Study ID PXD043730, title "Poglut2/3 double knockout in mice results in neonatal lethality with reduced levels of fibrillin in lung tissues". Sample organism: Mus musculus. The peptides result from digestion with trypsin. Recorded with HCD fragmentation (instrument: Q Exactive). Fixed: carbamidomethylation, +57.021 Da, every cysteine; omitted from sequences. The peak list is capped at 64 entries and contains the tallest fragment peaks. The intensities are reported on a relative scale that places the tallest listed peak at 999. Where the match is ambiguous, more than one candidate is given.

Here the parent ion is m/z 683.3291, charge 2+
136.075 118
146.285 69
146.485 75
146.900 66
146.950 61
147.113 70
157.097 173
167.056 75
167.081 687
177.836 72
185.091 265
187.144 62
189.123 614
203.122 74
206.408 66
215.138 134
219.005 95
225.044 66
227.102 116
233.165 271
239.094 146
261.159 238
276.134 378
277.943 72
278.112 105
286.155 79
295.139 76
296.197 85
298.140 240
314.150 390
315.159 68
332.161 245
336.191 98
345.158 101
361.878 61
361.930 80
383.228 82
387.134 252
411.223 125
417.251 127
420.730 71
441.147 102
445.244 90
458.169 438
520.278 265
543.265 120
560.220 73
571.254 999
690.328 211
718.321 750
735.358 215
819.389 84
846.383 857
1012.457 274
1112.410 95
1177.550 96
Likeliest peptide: CPEAIFQPSFLG
How sure: 0.50
Lower-ranked matches: CPEALFQPSFLG (confidence 0.50)
The sequence fits with Ile and with Leu.
Precursor neutral mass: 1364.644 Da
Fragment assignments (top candidate):
571.254 b5
846.383 b7
718.321 b6
167.081 int(PS-H2O)
189.123 y2
458.169 b4
314.150 int(PSF-H2O)
276.134 int(FQ)
1012.457 b9-H2O
233.165 int(IF-CO)
185.091 int(PS)
520.278 y5
387.134 b3
332.161 int(PSF)
298.140 int(PEA)
261.159 int(IF)
690.328 a6
157.097 int(PS-CO)
411.223 int(PEAI)
227.102 int(PE)
336.191 y3
1177.550 b10
445.244 int(PSFL)